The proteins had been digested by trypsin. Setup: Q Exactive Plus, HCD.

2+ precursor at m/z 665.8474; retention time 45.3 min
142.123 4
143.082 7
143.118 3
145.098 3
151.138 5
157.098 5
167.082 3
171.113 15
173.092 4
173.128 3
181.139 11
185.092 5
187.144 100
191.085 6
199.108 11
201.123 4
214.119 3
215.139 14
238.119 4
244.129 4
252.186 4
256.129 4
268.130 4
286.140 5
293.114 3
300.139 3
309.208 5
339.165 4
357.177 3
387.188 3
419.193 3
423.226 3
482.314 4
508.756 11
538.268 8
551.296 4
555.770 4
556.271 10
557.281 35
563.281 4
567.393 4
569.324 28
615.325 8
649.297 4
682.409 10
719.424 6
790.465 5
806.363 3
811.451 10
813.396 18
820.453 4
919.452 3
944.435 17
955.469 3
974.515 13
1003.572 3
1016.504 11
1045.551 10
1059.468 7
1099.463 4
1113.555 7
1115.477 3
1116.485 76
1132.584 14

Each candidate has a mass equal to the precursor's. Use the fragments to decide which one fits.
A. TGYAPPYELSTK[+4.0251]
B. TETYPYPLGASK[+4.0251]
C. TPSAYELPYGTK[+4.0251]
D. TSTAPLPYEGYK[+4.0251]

TPSAYELPYGTK[+4.0251], option C. The number of matched b and y ions is 3 for A, 3 for B, 13 for C and 2 for D.

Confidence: 0.99
Fragment matches: 151.14 = y1; 171.11 = a2; 199.11 = b2; 238.12 = int. PSA-H2O; 252.19 = y2; 256.13 = int. PSA; 268.13 = b3-H2O; 286.14 = b3; 309.21 = y3; 339.17 = b4-H2O; 357.18 = b4; 419.19 = int. PSAY; 569.32 = y5; 615.33 = y11++; 682.41 = y6; 811.45 = y7; 974.52 = y8; 1045.55 = y9; 1132.58 = y10